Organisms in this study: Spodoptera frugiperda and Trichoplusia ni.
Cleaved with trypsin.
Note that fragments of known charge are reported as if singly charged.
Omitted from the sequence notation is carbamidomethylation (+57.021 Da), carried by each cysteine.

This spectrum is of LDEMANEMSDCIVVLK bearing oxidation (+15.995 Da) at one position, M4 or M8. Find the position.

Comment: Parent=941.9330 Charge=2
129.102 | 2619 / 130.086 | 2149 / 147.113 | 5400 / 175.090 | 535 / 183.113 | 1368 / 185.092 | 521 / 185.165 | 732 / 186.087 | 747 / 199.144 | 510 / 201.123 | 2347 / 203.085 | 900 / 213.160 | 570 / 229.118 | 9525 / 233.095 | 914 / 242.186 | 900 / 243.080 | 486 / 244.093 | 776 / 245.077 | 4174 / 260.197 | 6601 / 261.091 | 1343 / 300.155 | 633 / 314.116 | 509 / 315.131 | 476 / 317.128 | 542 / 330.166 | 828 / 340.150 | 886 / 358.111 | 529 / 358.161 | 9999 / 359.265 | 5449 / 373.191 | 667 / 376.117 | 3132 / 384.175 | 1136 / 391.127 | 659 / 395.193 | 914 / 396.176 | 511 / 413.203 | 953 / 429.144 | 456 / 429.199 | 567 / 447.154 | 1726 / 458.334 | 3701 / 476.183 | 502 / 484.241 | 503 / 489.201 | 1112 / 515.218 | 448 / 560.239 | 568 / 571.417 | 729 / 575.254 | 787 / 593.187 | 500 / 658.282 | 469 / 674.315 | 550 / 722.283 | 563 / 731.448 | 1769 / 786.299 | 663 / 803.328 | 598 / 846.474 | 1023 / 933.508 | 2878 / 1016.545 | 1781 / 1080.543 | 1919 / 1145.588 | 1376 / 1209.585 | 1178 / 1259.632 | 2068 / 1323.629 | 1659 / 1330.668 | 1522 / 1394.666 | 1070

Modification site M8, peptide LDEMANEM(ox)SDCIVVLK. y9 at 1080.543, y10 at 1209.585 and y11 at 1323.629 can be matched with the modification on M8, but not with it on M4.

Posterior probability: 99%
Explained peaks: y1-H2O (129.102) | y1-NH3 (130.086) | y1 (147.113) | int. MA-CO (175.090) | int. IV-CO (185.165) | int. AN (186.087) | int. VV (199.144) | a2 (201.123) | int. MA (203.085) | int. IV (213.160) | b2 (229.118) | int. EM-CO (233.095) | y2-H2O (242.186) | int. EM-H2O (243.080) | int. NE (244.093) | int. DE (245.077) | y2 (260.197) | int. EM (261.091) | int. ANE (315.131) | int. MAN (317.128) | a3 (330.166) | b3-H2O (340.150) | b3 (358.161) | y3 (359.265) | int. CIV (373.191) | int. DEM (376.117) | int. NEM(ox) (391.127) | int. DEMA (447.154) | y4 (458.334) | int. SDCI (476.183) | b4 (489.201) | b5 (560.239) | y5 (571.417) | y6 (731.448) | b7-NH3 (786.299) | b7 (803.328) | y7 (846.474) | y8 (933.508) | y9-CH4SO (1016.545) | y9 (1080.543) | y10-CH4SO (1145.588) | y10 (1209.585) | y11-CH4SO (1259.632) | y11 (1323.629) | y12-CH4SO (1330.668) | y12 (1394.666)